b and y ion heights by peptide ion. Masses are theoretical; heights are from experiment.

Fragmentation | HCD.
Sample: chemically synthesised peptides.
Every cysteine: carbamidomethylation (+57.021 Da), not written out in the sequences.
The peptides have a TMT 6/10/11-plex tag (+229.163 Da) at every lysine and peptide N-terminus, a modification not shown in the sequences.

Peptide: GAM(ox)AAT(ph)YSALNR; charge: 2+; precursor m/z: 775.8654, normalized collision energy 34
mz:175.12; rel:909; annotation:y1
mz:287.19; rel:320; annotation:b1
mz:289.16; rel:180; annotation:y2
mz:358.23; rel:500; annotation:b2
mz:402.25; rel:190; annotation:y3
mz:473.28; rel:310; annotation:y4
mz:505.26; rel:150; annotation:b3
mz:560.32; rel:330; annotation:y5
mz:576.30; rel:160; annotation:b4
mz:647.34; rel:210; annotation:b5
mz:723.38; rel:999; annotation:y6

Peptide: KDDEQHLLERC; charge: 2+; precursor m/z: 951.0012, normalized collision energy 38
mz:179.05; rel:240; annotation:y1
mz:335.15; rel:410; annotation:y2
mz:464.19; rel:100; annotation:y3
mz:537.80; rel:340; annotation:b5^2
mz:577.28; rel:110; annotation:y4
mz:587.43; rel:300; annotation:b1
mz:606.32; rel:999; annotation:b6^2
mz:662.87; rel:420; annotation:b7^2
mz:690.36; rel:160; annotation:y5
mz:702.46; rel:440; annotation:b2
mz:719.41; rel:230; annotation:b8^2
mz:783.93; rel:180; annotation:b9^2
mz:817.48; rel:689; annotation:b3
mz:827.42; rel:200; annotation:y6
mz:861.98; rel:230; annotation:b10^2
mz:946.52; rel:140; annotation:b4
mz:955.48; rel:280; annotation:y7
mz:1074.58; rel:190; annotation:b5
mz:1084.52; rel:589; annotation:y8
mz:1199.55; rel:430; annotation:y9
mz:1211.64; rel:120; annotation:b6
mz:1314.57; rel:140; annotation:y10
mz:1324.73; rel:70; annotation:b7
mz:1566.85; rel:70; annotation:b9

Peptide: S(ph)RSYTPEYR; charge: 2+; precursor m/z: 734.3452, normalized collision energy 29
mz:175.12; rel:170; annotation:y1
mz:338.18; rel:999; annotation:y2
mz:397.17; rel:20; annotation:b1
mz:536.26; rel:30; annotation:y8^2
mz:553.27; rel:10; annotation:b2
mz:564.28; rel:80; annotation:y4
mz:665.33; rel:30; annotation:y5
mz:828.39; rel:30; annotation:y6
mz:915.42; rel:50; annotation:y7
mz:1130.51; rel:40; annotation:b7

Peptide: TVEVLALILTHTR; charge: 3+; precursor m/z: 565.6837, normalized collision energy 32
mz:175.12; rel:50; annotation:y1
mz:207.12; rel:30; annotation:y3^2
mz:257.64; rel:60; annotation:y4^2
mz:276.17; rel:80; annotation:y2
mz:314.18; rel:110; annotation:y5^2
mz:331.22; rel:10; annotation:b1
mz:370.72; rel:120; annotation:y6^2
mz:413.23; rel:190; annotation:y3
mz:427.27; rel:90; annotation:y7^2
mz:430.29; rel:50; annotation:b2
mz:462.78; rel:50; annotation:y8^2
mz:514.27; rel:619; annotation:y4
mz:519.33; rel:30; annotation:y9^2
mz:559.33; rel:360; annotation:b3
mz:627.36; rel:999; annotation:y5
mz:658.40; rel:929; annotation:b4
mz:740.44; rel:639; annotation:y6
mz:771.48; rel:450; annotation:b5
mz:842.52; rel:869; annotation:b6
mz:853.53; rel:300; annotation:y7
mz:924.56; rel:250; annotation:y8
mz:955.60; rel:370; annotation:b7
mz:1037.65; rel:30; annotation:y9
mz:1068.69; rel:40; annotation:b8

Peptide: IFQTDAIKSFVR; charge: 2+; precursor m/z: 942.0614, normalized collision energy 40
mz:175.12; rel:480; annotation:y1
mz:274.19; rel:40; annotation:y2
mz:343.25; rel:929; annotation:b1
mz:421.26; rel:90; annotation:y3
mz:490.32; rel:420; annotation:b2
mz:508.29; rel:100; annotation:y4
mz:525.34; rel:110; annotation:y7^2
mz:618.38; rel:260; annotation:b3
mz:688.42; rel:70; annotation:b8^2
mz:719.43; rel:130; annotation:b4
mz:770.94; rel:50; annotation:y11^2
mz:834.46; rel:569; annotation:b5
mz:865.55; rel:100; annotation:y5
mz:905.49; rel:240; annotation:b6
mz:978.63; rel:50; annotation:y6
mz:1018.58; rel:170; annotation:b7
mz:1049.67; rel:999; annotation:y7
mz:1164.69; rel:180; annotation:y8
mz:1265.74; rel:200; annotation:y9
mz:1393.80; rel:190; annotation:y10
mz:1540.87; rel:350; annotation:y11

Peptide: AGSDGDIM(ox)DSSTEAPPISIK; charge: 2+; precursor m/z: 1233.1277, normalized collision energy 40
mz:301.21; rel:180; annotation:b1
mz:358.23; rel:100; annotation:b2
mz:376.28; rel:539; annotation:y1
mz:445.26; rel:90; annotation:b3
mz:489.36; rel:200; annotation:y2
mz:560.29; rel:629; annotation:b4
mz:576.39; rel:470; annotation:y3
mz:617.31; rel:60; annotation:b5
mz:689.48; rel:50; annotation:y4
mz:732.34; rel:849; annotation:b6
mz:786.53; rel:250; annotation:y5
mz:845.42; rel:250; annotation:b7
mz:883.58; rel:999; annotation:y6
mz:954.62; rel:150; annotation:y7
mz:992.46; rel:40; annotation:b8
mz:1083.66; rel:60; annotation:y8
mz:1107.48; rel:50; annotation:b9
mz:1184.71; rel:40; annotation:y9
mz:1194.51; rel:30; annotation:b10
mz:1271.74; rel:20; annotation:y10
mz:1358.77; rel:40; annotation:y11
mz:1511.64; rel:30; annotation:b13
mz:1582.67; rel:20; annotation:b14

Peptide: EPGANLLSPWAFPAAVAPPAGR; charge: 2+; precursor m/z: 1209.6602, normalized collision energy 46
mz:175.12; rel:190; annotation:y1
mz:232.14; rel:40; annotation:y2
mz:303.18; rel:20; annotation:y3
mz:359.21; rel:999; annotation:b1
mz:400.23; rel:110; annotation:y4
mz:456.27; rel:90; annotation:b2
mz:497.28; rel:460; annotation:y5
mz:513.29; rel:150; annotation:b3
mz:568.32; rel:150; annotation:y6
mz:584.32; rel:160; annotation:b4
mz:667.39; rel:50; annotation:y7
mz:698.37; rel:450; annotation:b5
mz:738.43; rel:40; annotation:y8
mz:811.45; rel:150; annotation:b6
mz:906.52; rel:150; annotation:y10
mz:924.54; rel:60; annotation:b7
mz:1011.57; rel:50; annotation:b8
mz:1053.58; rel:40; annotation:y11
mz:1124.62; rel:20; annotation:y12
mz:1310.70; rel:10; annotation:y13
mz:1407.75; rel:50; annotation:y14
mz:1494.79; rel:20; annotation:y15
mz:1607.87; rel:10; annotation:y16

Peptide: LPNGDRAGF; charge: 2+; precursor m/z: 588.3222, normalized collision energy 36
mz:166.09; rel:70; annotation:y1
mz:223.11; rel:70; annotation:y2
mz:294.14; rel:10; annotation:y3
mz:343.25; rel:390; annotation:b1
mz:417.20; rel:20; annotation:y8^2
mz:441.75; rel:90; annotation:b6^2
mz:450.25; rel:170; annotation:y4
mz:505.78; rel:20; annotation:b8^2
mz:554.35; rel:60; annotation:b3
mz:611.37; rel:10; annotation:b4
mz:622.29; rel:40; annotation:y6
mz:726.40; rel:160; annotation:b5
mz:736.34; rel:50; annotation:y7
mz:833.39; rel:999; annotation:y8

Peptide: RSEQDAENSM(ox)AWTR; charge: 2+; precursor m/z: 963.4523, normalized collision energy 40
mz:175.12; rel:714; annotation:y1
mz:276.17; rel:163; annotation:y2
mz:386.27; rel:285; annotation:b1
mz:462.25; rel:122; annotation:y3
mz:473.30; rel:41; annotation:b2
mz:523.26; rel:82; annotation:b7^2
mz:533.28; rel:245; annotation:y4
mz:580.28; rel:204; annotation:b8^2
mz:602.35; rel:224; annotation:b3
mz:623.80; rel:285; annotation:b9^2
mz:697.31; rel:61; annotation:b10^2
mz:730.40; rel:143; annotation:b4
mz:845.43; rel:999; annotation:b5
mz:916.47; rel:102; annotation:b6
mz:1045.51; rel:265; annotation:b7
mz:1159.55; rel:122; annotation:b8
mz:1246.59; rel:102; annotation:b9

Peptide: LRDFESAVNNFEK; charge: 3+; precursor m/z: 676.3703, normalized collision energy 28
mz:250.18; rel:30; annotation:b2^2
mz:307.69; rel:609; annotation:b3^2
mz:326.70; rel:60; annotation:y3^2
mz:343.25; rel:10; annotation:b1
mz:376.28; rel:559; annotation:y1
mz:381.23; rel:20; annotation:b4^2
mz:383.72; rel:50; annotation:y4^2
mz:440.74; rel:80; annotation:y5^2
mz:445.75; rel:200; annotation:b5^2
mz:489.27; rel:140; annotation:b6^2
mz:490.27; rel:40; annotation:y6^2
mz:505.32; rel:889; annotation:y2
mz:524.78; rel:589; annotation:b7^2
mz:525.79; rel:50; annotation:y7^2
mz:574.32; rel:869; annotation:b8^2
mz:614.38; rel:40; annotation:b3
mz:631.34; rel:999; annotation:b9^2
mz:652.39; rel:559; annotation:y3
mz:688.36; rel:969; annotation:b10^2
mz:761.90; rel:300; annotation:b11^2
mz:766.43; rel:290; annotation:y4
mz:826.42; rel:150; annotation:b12^2
mz:880.47; rel:320; annotation:y5
mz:890.49; rel:30; annotation:b5
mz:977.53; rel:20; annotation:b6
mz:979.54; rel:30; annotation:y6
mz:1048.56; rel:110; annotation:b7
mz:1050.58; rel:20; annotation:y7
mz:1137.61; rel:30; annotation:y8
mz:1147.63; rel:100; annotation:b8
mz:1261.67; rel:30; annotation:b9
mz:1375.72; rel:10; annotation:b10
mz:1413.72; rel:40; annotation:y10

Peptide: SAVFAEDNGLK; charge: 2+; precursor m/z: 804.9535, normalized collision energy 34
mz:317.20; rel:470; annotation:b1
mz:376.28; rel:799; annotation:y1
mz:388.24; rel:929; annotation:b2
mz:487.31; rel:999; annotation:b3
mz:489.36; rel:110; annotation:y2
mz:546.38; rel:270; annotation:y3
mz:634.38; rel:480; annotation:b4
mz:660.42; rel:819; annotation:y4
mz:705.41; rel:250; annotation:b5
mz:775.45; rel:300; annotation:y5
mz:834.46; rel:220; annotation:b6
mz:904.49; rel:180; annotation:y6
mz:949.48; rel:390; annotation:b7
mz:975.53; rel:220; annotation:y7
mz:1063.53; rel:60; annotation:b8
mz:1120.55; rel:80; annotation:b9
mz:1122.60; rel:300; annotation:y8
mz:1221.67; rel:90; annotation:y9
mz:1233.63; rel:80; annotation:b10
mz:1292.70; rel:60; annotation:y10

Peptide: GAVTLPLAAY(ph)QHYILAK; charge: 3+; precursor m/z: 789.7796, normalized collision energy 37
mz:287.19; rel:50; annotation:b1
mz:358.23; rel:180; annotation:b2
mz:376.28; rel:519; annotation:y1
mz:447.31; rel:679; annotation:y2
mz:457.30; rel:260; annotation:b3
mz:487.31; rel:160; annotation:y6^2
mz:558.34; rel:500; annotation:b4
mz:560.40; rel:819; annotation:y3
mz:671.43; rel:999; annotation:b5
mz:672.85; rel:70; annotation:y8^2
mz:673.48; rel:759; annotation:y4
mz:708.37; rel:50; annotation:y9^2
mz:743.89; rel:70; annotation:y10^2
mz:766.40; rel:230; annotation:b12^2
mz:768.48; rel:50; annotation:b6
mz:836.54; rel:539; annotation:y5
mz:847.93; rel:120; annotation:b13^2
mz:848.95; rel:110; annotation:y12^2
mz:881.57; rel:220; annotation:b7
mz:904.47; rel:60; annotation:b14^2
mz:905.50; rel:20; annotation:y13^2
mz:952.60; rel:190; annotation:b8
mz:961.01; rel:20; annotation:b15^2
mz:973.60; rel:160; annotation:y6
mz:1023.64; rel:110; annotation:b9
mz:1101.66; rel:30; annotation:y7
mz:1266.67; rel:70; annotation:b10
mz:1344.69; rel:10; annotation:y8
mz:1394.73; rel:120; annotation:b11
mz:1415.73; rel:20; annotation:y9
mz:1696.90; rel:10; annotation:y12

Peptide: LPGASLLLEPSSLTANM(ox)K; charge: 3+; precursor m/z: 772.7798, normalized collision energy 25
mz:319.18; rel:20; annotation:y3^2
mz:343.25; rel:118; annotation:b1
mz:376.28; rel:176; annotation:y1
mz:405.22; rel:78; annotation:y5^2
mz:461.77; rel:20; annotation:y6^2
mz:505.28; rel:20; annotation:y7^2
mz:523.31; rel:98; annotation:y2
mz:568.37; rel:39; annotation:b4
mz:597.32; rel:999; annotation:y9^2
mz:637.35; rel:313; annotation:y3
mz:655.40; rel:98; annotation:b5
mz:661.84; rel:98; annotation:y10^2
mz:708.39; rel:255; annotation:y4
mz:718.39; rel:39; annotation:y11^2
mz:768.48; rel:431; annotation:b6
mz:809.44; rel:450; annotation:y5
mz:881.57; rel:529; annotation:b7
mz:922.52; rel:98; annotation:y6
mz:994.65; rel:274; annotation:b8
mz:1009.55; rel:78; annotation:y7
mz:1096.59; rel:59; annotation:y8
mz:1123.69; rel:979; annotation:b9
mz:1193.64; rel:862; annotation:y9
mz:1307.78; rel:20; annotation:b11
mz:1322.68; rel:118; annotation:y10
mz:1394.81; rel:20; annotation:b12
mz:1435.77; rel:20; annotation:y11